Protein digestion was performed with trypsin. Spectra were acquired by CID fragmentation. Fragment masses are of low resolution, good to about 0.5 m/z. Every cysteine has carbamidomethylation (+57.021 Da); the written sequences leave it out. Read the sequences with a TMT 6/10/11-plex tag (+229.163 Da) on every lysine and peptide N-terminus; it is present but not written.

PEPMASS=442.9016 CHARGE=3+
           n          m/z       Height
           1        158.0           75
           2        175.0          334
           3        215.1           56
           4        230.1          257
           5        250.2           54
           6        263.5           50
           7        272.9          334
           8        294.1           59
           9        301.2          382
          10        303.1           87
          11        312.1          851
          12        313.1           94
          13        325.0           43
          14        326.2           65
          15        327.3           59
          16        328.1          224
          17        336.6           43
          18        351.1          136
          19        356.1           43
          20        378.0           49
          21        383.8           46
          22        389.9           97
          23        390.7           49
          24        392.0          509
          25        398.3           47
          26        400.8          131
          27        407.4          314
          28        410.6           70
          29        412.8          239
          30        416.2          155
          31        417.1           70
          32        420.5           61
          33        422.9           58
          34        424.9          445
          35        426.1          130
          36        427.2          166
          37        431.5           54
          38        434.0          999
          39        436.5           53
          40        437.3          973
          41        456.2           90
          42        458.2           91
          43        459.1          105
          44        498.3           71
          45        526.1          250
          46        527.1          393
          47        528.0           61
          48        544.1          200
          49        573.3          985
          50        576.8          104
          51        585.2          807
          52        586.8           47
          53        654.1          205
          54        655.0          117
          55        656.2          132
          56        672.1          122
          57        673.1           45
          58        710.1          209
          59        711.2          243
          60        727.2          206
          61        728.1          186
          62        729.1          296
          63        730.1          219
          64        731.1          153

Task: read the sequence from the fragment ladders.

The precursor has m/z 442.9016 and charge 3+, which gives a neutral mass of 1325.683 Da.

y series, read from the C-terminus, beginning at water plus a proton (19.018):
y1 175.0: +156.0 = R
y2 303.1: +128.1 = Q
y3 416.2: +113.1 = L/I
y4 544.1: +127.9 = Q
y5 672.1: +128.0 = Q
MH+ minus the last y ion: 654.6 = a gap of unknown composition

b series, N-terminal residue first, counted from a proton (1.007):
b1 389.9: +388.9 = C(+57.02) with the terminal +229.16
b2 527.1: +137.2 = H

Given the precursor mass, the b ion at 527.1 and the y ion at 672.1 break bonds that are 128.5 apart: Q

So the match is CHQQQLQR, and its mass works out to 1325.683 Da. The steps do not tell L from I, so the letters chosen there are not shown by the ladders.

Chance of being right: 0.99
Fragment ions:
158.0: y1-NH3
175.0: y1
272.9: y4 2+
303.1: y2
328.1: b3 2+ or y5-NH3 2+
336.6: y5 2+
389.9: b1
392.0: b4 2+
400.8: y6 2+
416.2: y3
456.2: b5 2+
527.1: b2
528.0: b2 iso1
544.1: y4
576.8: b7 2+
672.1: y5
673.1: y5 iso1